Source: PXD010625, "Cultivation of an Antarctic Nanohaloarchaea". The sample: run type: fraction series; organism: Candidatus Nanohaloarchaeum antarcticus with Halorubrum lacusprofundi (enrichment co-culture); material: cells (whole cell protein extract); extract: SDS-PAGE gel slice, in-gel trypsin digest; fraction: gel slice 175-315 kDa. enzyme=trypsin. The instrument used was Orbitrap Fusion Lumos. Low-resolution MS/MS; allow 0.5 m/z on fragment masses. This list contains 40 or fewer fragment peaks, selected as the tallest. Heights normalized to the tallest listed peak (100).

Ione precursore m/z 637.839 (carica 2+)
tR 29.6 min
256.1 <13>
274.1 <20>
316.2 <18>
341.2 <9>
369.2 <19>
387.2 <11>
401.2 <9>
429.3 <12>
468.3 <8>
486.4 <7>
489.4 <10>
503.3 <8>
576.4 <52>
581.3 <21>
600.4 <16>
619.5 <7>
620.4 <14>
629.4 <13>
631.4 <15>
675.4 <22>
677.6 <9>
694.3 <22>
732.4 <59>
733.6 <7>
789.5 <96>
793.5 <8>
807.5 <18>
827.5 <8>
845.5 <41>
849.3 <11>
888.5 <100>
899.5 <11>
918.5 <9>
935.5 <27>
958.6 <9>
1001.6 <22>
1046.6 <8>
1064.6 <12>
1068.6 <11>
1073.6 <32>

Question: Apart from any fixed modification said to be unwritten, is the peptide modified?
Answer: No, there is none to report.

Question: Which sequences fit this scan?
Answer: {"DGTIVNVSSVAGR": 0.99}

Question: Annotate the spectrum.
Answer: 256.1 b3-H2O, 274.1 b3, 369.2 b4-H2O, 387.2 b4, 468.3 b5-H2O, 486.4 b5, 489.4 y5, 576.4 y6, 600.4 b6, 675.4 y7, 789.5 y8, 845.5 a9, 888.5 y9, 1001.6 y10